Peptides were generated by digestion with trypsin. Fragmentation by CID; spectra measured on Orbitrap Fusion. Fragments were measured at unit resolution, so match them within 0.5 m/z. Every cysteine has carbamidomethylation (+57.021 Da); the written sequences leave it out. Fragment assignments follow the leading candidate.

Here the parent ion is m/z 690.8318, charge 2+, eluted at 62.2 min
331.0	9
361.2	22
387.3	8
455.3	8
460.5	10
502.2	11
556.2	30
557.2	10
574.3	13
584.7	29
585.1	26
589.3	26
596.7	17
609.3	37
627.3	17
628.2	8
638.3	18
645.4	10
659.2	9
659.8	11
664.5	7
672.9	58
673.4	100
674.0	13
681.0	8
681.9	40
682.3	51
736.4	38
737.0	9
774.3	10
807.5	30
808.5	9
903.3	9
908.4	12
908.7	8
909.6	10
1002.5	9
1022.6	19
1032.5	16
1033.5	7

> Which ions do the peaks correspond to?
361.2 y3 +DVK, 460.5 y4 +V, 589.3 y5 +E, 736.4 y6 +F, 807.5 y7 +A, 908.4 y8 +T, 1022.6 y9 +N, 574.3 b6, 645.4 b7 +A, 556.2 b6-18, 627.3 b7-18, 774.3 b8-18, 903.3 b9-18, 1002.5 b10-18, 681.9 parent-18(2+), 628.2 b7-18+i, 808.5 y7+i

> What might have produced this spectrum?
1. ETGANTAFEVDVK - very high, 99%

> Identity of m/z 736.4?
What appears at m/z 736.4 is y6, namely the last 6 residues (FEVDVK), charge 1+.

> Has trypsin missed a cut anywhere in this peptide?
It has none.

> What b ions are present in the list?
b6 and b7.

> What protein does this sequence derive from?
Dehydrogenase/reductase SDR family member 7B (AB1Y20_005996, A0AB34J2N6), residues 152 to 164.